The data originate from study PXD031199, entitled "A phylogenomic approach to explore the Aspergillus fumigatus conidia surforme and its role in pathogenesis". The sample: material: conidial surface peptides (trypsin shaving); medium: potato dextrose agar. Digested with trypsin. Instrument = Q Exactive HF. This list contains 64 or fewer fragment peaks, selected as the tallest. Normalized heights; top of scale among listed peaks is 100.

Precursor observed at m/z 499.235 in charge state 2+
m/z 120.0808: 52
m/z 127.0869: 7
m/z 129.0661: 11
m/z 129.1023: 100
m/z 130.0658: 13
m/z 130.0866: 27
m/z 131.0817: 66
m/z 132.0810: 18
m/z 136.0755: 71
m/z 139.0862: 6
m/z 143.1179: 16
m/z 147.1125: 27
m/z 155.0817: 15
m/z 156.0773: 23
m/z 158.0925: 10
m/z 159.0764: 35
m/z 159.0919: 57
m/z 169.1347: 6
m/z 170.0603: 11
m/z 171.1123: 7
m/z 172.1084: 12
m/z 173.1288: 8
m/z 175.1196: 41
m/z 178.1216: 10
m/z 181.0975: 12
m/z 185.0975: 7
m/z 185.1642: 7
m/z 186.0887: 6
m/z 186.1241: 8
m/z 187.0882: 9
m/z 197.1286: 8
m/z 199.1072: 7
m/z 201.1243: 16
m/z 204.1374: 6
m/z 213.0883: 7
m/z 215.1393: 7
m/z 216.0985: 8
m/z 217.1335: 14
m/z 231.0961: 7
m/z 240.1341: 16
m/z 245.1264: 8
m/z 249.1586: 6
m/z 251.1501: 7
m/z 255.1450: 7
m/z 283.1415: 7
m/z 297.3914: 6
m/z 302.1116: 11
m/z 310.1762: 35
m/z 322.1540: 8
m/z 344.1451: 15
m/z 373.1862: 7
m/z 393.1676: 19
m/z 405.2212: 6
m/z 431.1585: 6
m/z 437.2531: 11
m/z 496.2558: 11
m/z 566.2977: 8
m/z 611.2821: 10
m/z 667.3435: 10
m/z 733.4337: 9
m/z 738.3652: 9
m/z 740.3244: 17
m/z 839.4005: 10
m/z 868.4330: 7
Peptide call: SAVEDWYK
Conf.: 0.99
Elemental formula: C46H64N10O15
Calculated mass: 996.4553 Da
Intensity explained: 48%
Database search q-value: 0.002
Measured neutral mass: 996.455 Da
Specificity: one end was not made by the enzyme
Residues whose order the peaks leave open: S1-A2
Assigned peaks:
129.1023 y1-H2O
130.0866 y1-NH3
131.0817 a2
136.0755 Imm-Y
147.1125 y1
159.0764 b2
159.0919 Imm-W
240.1341 b3-H2O
310.1762 y2
344.1451 int(VED)
431.1585 int(EDW)
496.2558 y3
611.2821 y4
740.3244 y5
839.4005 y6